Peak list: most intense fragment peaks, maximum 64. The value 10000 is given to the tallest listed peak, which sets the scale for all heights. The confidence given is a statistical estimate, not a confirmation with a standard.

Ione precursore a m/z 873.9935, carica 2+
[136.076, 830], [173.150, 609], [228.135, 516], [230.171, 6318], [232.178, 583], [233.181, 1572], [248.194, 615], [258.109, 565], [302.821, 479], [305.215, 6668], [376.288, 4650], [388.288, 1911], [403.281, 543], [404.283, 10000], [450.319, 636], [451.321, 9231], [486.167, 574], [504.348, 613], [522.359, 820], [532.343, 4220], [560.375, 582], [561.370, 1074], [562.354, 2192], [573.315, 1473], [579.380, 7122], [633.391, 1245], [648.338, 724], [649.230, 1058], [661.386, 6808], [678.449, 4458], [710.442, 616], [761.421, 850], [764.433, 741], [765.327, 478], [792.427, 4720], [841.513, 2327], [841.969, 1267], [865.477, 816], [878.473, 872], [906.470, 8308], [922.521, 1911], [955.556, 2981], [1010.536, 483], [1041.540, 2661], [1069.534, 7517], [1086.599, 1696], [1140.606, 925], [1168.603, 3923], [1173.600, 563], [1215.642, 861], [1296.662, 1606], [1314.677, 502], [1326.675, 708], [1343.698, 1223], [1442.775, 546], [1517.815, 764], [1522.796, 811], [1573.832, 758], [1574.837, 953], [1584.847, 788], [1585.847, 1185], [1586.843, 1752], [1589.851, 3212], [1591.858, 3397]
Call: [TMTpro]-VQEMNYVQK[TMTpro]
Conf.: 99%
Alternative assignments: none in contention
Elemental formula: C65[13C]14H129N15[15N]4O22S
Monoisotopic mass: 1745.9631 Da
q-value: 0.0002
From protein: Long-chain-fatty-acid--CoA ligase 4 (Acsl4, Q9QUJ7)
Position in protein: 389-397
Protein's organism: Mus musculus
Residues whose order the peaks leave open: none
Peak assignments: 136.076 (imm Y) | 228.135 (internal VQ) | 258.109 (internal QE) | 305.215 (cleaved tag) | 376.288 (a1) | 404.283 (b1) | 451.321 (y1) | 504.348 (a2) | 532.343 (b2) | 561.370 (y2-H2O) | 562.354 (y2-NH3) | 579.380 (y2) | 633.391 (a3) | 661.386 (b3) | 678.449 (y3) | 764.433 (a4) | 792.427 (b4) | 841.513 (y4) | 865.477 (prec-NH3(2+)) | 878.473 (a5) | 906.470 (b5) | 955.556 (y5) | 1041.540 (a6) | 1069.534 (b6) | 1086.599 (y6) | 1140.606 (a7) | 1168.603 (b7) | 1215.642 (y7) | 1296.662 (b8) | 1326.675 (y8-NH3) | 1343.698 (y8)

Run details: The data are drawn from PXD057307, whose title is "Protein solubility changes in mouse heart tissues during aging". Species of origin: Mus musculus. The study examines how protein solubility changes in mouse heart tissue with aging, profiling soluble and insoluble protein fractions. Samples from different ages were labeled with 18-plex TMT, pooled and fractionated, so each run holds all conditions. Proteins were subjected to digestion with trypsin. Precursors were fragmented using HCD; instrument: Q Exactive HF.